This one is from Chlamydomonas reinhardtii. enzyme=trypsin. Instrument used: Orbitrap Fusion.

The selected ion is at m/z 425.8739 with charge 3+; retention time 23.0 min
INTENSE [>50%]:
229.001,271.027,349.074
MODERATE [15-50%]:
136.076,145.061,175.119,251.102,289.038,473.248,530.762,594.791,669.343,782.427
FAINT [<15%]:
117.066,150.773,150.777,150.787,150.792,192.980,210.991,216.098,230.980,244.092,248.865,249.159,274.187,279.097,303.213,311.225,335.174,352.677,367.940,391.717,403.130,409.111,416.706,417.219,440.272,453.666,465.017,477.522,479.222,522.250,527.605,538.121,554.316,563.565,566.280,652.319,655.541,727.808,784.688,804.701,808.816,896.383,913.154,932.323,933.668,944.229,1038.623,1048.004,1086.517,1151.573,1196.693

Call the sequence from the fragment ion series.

Neutral precursor mass: 1274.600 Da, from m/z 425.8739 at charge 3+.

The y ladder begins at 19.018 (water plus a proton) and is read from the C-terminus:
y1 175.119: +156.101 = R
y2 303.213: +128.094 = K
y3 440.272: +137.059 = H
y4 554.316: +114.044 = N
y5 669.343: +115.027 = D
y6 782.427: +113.084 = L/I
The gap from the last y ion to the whole peptide (MH+) is 493.18, which corresponds to a gap of unknown composition

b series from the N-terminal end, starting value H+ (1.007):
b2 145.061: +144.054 = a gap (could be G + S, in either order)
b3 216.098: +71.037 = A

Joining the ladders at b 216.098 and y 782.427: 278.09 = a gap (could be D + Y, or F + M, or M + M(+15.99), in either order)

Partial sequence: <144.054>A<278.09>LDNHKR. I and L are not distinguished.

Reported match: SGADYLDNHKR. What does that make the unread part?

- SG: calculated 144.053, observed 144.054
- DY: calculated 278.090, observed 278.09
Whole peptide: calculated 1274.600 Da, measured 1274.600.

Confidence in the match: very strong, 99%
Fragment annotation: a2 = 117.066, Y immonium = 136.076, b2 = 145.061, y1 = 175.119, b3 = 216.098, internal GAD = 244.092, y2 = 303.213, y5 2+ = 335.174, y6 2+ = 391.717, y3 = 440.272, y7 2+ = 473.248, y8-NH3 2+ = 522.250, y8 2+ = 530.762, y4 = 554.316, y9 2+ = 566.280, y10 2+ = 594.791, y5-NH3 = 652.319, y5 = 669.343, y6 = 782.427